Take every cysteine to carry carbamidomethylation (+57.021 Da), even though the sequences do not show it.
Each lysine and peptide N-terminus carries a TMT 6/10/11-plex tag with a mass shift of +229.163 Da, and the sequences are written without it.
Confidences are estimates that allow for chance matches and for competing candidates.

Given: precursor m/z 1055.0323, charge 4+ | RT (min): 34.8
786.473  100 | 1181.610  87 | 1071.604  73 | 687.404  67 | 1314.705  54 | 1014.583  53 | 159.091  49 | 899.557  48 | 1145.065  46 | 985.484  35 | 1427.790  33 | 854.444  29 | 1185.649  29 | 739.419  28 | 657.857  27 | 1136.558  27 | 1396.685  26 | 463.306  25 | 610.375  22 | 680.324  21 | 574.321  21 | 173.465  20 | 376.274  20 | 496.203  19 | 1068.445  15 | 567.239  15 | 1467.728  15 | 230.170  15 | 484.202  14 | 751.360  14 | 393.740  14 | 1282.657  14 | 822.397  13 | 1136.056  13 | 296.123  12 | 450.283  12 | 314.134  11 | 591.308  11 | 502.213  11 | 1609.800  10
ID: ACLIVIDGWGIPSETSPPEGDAIAAANTPVMDEFSK 99%
Mods: only the fixed ones | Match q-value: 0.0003 | From protein: 2,3-bisphosphoglycerate-independent phosphoglycerate mutase (CTHT_0016420, G0S293) | Organism: Chaetomium thermophilum | Precursor neutral mass: 4216.100 Da | Order not fixed by the main ion series: A1-L3, W9-G10, P12-S16, P17-I23, P29-V30
Annotation:
786.473  100 <b5> | 1181.610  87 <y8> | 1071.604  73 <b8> | 687.404  67 <b4> | 1314.705  54 <b10> | 1014.583  53 <b7> | 159.091  49 <imm. W> | 899.557  48 <b6> | 1145.065  46 <y20 2+> | 985.484  35 <y6> | 1427.790  33 <b11> | 854.444  29 <y5> | 1185.649  29 <unknown> | 739.419  28 <y4> | 657.857  27 <unknown> | 1136.558  27 <y20-NH3 2+> | 1396.685  26 <y10> | 463.306  25 <y2> | 610.375  22 <y3> | 680.324  21 <unknown> | 574.321  21 <b3> | 173.465  20 <unknown> | 376.274  20 <y1> | 496.203  19 <int PPEGD> | 1068.445  15 <unknown> | 567.239  15 <int PPEGDA> | 1467.728  15 <y11> | 230.170  15 <cleaved tag> | 484.202  14 <unknown> | 751.360  14 <unknown> | 393.740  14 <unknown> | 1282.657  14 <y9> | 822.397  13 <unknown> | 1136.056  13 <y20-H2O 2+> | 296.123  12 <int PSE-H2O> | 450.283  12 <unknown> | 314.134  11 <int PSE> | 591.308  11 <y8 2+> | 502.213  11 <int PSETS> | 1609.800  10 <y13>

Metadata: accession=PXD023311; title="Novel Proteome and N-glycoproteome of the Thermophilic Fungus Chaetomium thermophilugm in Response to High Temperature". The material is from Thermochaetoides thermophila. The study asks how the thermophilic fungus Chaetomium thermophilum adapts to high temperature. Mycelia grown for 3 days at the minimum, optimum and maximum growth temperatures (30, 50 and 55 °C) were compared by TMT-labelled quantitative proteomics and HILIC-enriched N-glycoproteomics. Sample conditions: strain: CGMCC 3.17990; material: mycelium; medium: CCM medium; time: 3 days growth; temperature: 30, 50 and 55 °C mixed in one TMT set; fraction: 17. The digesting enzyme was trypsin. Fragmentation by HCD; spectra measured on Q Exactive Plus.